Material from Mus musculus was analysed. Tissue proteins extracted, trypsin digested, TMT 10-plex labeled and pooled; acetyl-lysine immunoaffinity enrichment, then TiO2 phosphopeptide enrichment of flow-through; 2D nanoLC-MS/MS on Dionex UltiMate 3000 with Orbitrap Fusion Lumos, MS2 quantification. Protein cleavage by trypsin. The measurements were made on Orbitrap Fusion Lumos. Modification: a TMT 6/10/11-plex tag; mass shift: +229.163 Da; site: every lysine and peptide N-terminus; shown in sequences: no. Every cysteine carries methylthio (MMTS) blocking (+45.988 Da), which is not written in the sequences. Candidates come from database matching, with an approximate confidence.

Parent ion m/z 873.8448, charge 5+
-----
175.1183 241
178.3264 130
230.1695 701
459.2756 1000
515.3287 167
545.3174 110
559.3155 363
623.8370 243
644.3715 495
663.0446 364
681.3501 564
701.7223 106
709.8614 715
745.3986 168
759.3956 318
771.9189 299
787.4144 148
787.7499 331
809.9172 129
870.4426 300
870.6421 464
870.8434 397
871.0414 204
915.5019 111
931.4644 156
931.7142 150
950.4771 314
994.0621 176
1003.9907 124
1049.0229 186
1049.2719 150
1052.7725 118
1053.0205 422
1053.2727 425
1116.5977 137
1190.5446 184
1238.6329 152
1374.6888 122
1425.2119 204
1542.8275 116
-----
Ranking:
#1 QKSDAEEDGVTGSQDEEDSKPKAEEDEILNR | fairly high
Modifications: only the fixed ones
Calculated mass: 4364.1915 Da
Mass error: -0.9 ppm
Explained intensity: 69%
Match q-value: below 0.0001
Protein's organism: Mus musculus
Precursor neutral mass: 4364.188 Da
Order not fixed by the main ion series: Q1-D4, A5-E6, V10-T11, G12-D15, E16-D18, S19-K20, P21-E25, I28-N30
Identified fragments:
- 175.1183: y1
- 515.3287: y4
- 644.3715: y5
- 759.3956: y6
- 1542.8275: y11
- 771.9189: y11 2+
- 994.0621: y13 2+
- 663.0446: y13 3+
- 787.4144: y16 3+
- 459.2756: b4 2+
- 559.3155: b6 2+
- 623.8370: b7 2+
- 681.3501: b8 2+
- 709.8614: b9 2+
- 809.9172: b11 2+
- 870.4426: precursor-NH3 5+
- 230.1695: whole tag
- 787.7499: y16 3+ isotope
- 870.6421: precursor-NH3 5+ isotope
- 870.8434: precursor-NH3 5+ 2nd isotope
- 871.0414: precursor-NH3 5+ 3rd isotope